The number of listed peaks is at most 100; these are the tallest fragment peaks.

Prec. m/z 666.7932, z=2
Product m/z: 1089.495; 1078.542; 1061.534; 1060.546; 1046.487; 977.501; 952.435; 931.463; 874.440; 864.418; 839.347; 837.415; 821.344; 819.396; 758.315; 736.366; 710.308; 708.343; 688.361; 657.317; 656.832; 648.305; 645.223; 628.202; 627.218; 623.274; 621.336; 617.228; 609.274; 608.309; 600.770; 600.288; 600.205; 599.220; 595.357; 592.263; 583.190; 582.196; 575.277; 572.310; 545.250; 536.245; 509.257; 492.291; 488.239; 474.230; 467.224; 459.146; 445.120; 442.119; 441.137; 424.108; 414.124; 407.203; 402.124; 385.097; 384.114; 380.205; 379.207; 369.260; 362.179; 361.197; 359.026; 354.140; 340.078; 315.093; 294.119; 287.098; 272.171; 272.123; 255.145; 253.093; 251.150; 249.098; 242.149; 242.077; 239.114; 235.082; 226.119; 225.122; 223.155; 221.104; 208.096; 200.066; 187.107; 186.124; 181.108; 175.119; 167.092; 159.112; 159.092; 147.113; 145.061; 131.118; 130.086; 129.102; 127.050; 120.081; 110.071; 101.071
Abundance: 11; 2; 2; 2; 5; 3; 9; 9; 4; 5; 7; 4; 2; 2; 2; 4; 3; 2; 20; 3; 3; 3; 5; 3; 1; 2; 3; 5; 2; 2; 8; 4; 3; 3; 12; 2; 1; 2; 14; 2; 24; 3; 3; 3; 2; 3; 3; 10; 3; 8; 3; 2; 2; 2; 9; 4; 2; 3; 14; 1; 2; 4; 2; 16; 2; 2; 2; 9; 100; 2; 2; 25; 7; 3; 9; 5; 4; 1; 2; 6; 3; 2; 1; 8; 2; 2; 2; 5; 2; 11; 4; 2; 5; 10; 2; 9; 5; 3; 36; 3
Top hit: (cam)-DNDGWLTSDPR (0.45); D(cam)NDGWLTSDPR (0.15); something else (0.40)
The site of the modification is ambiguous.
Neutral mass: 1331.572 Da
Matched peaks, taking the likeliest candidate: a1 145.061, imm. W 159.092, y1 175.119, y2-NH3 255.145, y2 272.171, b2 287.098, b3-H2O 384.114, b3-NH3 385.097, b3 402.124, b4-H2O 441.137, b4-NH3 442.119, b4 459.146, y4 474.230, y5 575.277, a5 617.228, b5-H2O 627.218, b5-NH3 628.202, b5 645.223, y6 688.361, b6 758.315, y7 874.440, y8 931.463, y9 1046.487

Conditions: Organism of origin: Homo sapiens. Sample conditions: material: blood plasma; clinical group: intubated premature infant with lung injury. Digested with trypsin. Data were collected with HCD fragmentation on Q Exactive.